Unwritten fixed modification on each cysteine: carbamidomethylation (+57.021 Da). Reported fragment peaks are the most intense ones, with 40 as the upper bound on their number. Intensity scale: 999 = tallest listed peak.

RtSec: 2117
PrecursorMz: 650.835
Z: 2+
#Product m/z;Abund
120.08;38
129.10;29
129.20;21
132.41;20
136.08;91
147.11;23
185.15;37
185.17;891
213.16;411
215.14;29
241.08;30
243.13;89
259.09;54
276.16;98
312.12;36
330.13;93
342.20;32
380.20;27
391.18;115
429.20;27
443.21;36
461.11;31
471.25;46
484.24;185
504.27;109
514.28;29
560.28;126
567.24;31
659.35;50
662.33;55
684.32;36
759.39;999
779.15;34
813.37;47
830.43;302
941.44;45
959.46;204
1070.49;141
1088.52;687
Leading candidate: VIEEAPSALDEK - 99%
PTMs: none
Share of listed intensity explained: 89%
Bonds covered: 9 of 11
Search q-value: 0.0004
From protein: Uncharacterized protein (GSPATT00017661001, A0DJV0)
Position in protein: 228-239
Order not fixed by the main ion series: V1-I2, S7-A8
Fragment matches:
y1+ 147.11
y2+ 276.16
y3+ 391.18
y4+ 504.27
y6+ 662.33
y7+ 759.39
y7++ 380.20
y8+ 830.43
y9+ 959.46
y10+ 1088.52
b2+ 213.16
b3+ 342.20
b4+ 471.25
y1-H2O+ 129.10
y9-H2O+ 941.44
y10-H2O+ 1070.49
a2+ 185.17
internal IE-CO 215.14
internal EE-H2O 241.08
internal IE 243.13
internal EE 259.09
internal EEA-H2O 312.12
internal EEA 330.13
internal ALDE 429.20
internal IEEA 443.21
internal PSALD 484.24

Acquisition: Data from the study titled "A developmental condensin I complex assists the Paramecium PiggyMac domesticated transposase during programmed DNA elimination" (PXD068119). The sample is from Paramecium tetraurelia. For digestion, trypsin was used. Analysis was carried out on timsTOF Pro 2.